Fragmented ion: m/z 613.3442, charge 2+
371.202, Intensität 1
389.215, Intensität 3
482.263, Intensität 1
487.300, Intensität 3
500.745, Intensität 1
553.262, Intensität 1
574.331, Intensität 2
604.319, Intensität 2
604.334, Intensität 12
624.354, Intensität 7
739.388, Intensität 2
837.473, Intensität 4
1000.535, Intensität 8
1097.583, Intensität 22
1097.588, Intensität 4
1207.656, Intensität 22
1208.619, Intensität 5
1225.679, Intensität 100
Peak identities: 487.300: y(4), 624.354: y(5) +H, 837.473: y(7) +NV, 1000.535: y(8) +Y, 1097.583: y(9) +P, 389.215: b(3) +KPY, 739.388: b(6) +NVH, 371.202: b(3)-H2O, 482.263: b(8)-NH3++, 604.334: precursor-H2O++, 1225.679: precursor
Best hit: KPYNVHQIAR
P(correct): 0.99
Other possibilities: none
PTMs: none
Molecular formula: C55H88N18O14
Mass error: +0.9 ppm
Intensity explained: 82%
Bonds covered: 5 of 9
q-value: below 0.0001
Protein: histidine kinase (CCNA_03675, A0A0H3CCT3)
Precursor neutral mass: 1224.674 Da
Order not fixed by the main ion series: N4-V5, Q7-R10

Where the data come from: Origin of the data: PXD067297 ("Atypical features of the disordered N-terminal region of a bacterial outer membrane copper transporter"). Species sampled: Caulobacter vibrioides NA1000. Conditions of this sample: strain: NA1000; medium: PYE. The proteins had been digested by trypsin. These spectra were measured on timsTOF Pro.